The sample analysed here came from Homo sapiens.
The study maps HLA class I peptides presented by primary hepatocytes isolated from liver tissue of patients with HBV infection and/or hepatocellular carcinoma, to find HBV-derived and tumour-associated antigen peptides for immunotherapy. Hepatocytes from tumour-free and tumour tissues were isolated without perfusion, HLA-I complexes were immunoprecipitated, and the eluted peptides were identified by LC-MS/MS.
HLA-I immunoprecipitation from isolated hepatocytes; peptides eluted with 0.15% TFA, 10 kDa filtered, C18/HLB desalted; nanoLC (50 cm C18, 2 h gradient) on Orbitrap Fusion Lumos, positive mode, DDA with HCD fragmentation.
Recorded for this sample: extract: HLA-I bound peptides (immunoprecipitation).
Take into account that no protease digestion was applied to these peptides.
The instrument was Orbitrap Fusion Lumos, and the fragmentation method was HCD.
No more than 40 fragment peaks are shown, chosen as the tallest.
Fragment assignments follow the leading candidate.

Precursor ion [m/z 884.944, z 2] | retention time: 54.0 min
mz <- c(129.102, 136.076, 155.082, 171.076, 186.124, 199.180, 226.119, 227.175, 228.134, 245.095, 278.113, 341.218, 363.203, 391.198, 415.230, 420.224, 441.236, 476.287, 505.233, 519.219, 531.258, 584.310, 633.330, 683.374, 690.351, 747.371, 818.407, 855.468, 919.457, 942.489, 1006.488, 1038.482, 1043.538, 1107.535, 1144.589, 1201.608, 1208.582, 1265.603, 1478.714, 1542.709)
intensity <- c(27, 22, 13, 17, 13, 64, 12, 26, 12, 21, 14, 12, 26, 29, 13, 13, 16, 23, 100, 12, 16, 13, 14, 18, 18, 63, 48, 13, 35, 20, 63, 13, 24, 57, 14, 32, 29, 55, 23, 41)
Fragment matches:
  505.233 y4
  199.180 a2
  1006.488 y10
  747.371 y7
  1107.535 y11
  1265.603 y13
  818.407 y8
  1542.709 y16
  919.457 y9
  1201.608 y13-CH4SO
  1208.582 y12
  391.198 internal-LGGY
  227.175 b2
  1043.538 y11-CH4SO
  1478.714 y16-CH4SO
  136.076 imm. Y
  245.095 internal-PM[+15.9949]
  942.489 y10-CH4SO
  690.351 y6
  683.374 y7-CH4SO
  441.236 y4-CH4SO
  1144.589 y12-CH4SO
  278.113 internal-GGY
  633.330 y5
  186.124 internal-GK
  228.134 internal-LGG
  341.218 b4
Candidate peptides: {"ILGGYGTTSTAGGKPM[+15.9949]EI": "99%"}
Monoisotopic mass: 1767.8713 Da
Organism: Homo sapiens
Neutral mass: 1767.873 Da
Residues whose order the peaks leave open: P15-I18